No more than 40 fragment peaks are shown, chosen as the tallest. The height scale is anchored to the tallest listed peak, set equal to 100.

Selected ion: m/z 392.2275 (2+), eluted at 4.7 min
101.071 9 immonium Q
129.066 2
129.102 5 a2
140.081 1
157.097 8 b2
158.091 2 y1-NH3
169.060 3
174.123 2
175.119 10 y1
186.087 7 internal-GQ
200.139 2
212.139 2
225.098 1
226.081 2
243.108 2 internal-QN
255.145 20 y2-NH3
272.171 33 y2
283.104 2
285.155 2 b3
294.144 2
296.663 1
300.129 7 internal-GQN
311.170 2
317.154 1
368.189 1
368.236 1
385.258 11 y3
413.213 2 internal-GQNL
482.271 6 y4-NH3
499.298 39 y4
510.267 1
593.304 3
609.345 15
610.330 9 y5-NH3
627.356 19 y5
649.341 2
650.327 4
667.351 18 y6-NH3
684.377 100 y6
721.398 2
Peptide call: VGQNLPR
Chance of being right: 99%
Mods: none
Precursor error: +0.7 ppm
Cleavages seen: 6 of 6
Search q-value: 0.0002

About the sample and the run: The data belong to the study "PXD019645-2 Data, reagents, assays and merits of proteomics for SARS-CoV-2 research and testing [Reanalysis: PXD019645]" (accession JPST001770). The digest was prepared with trypsin. Note that the instrument was Orbitrap Fusion Lumos.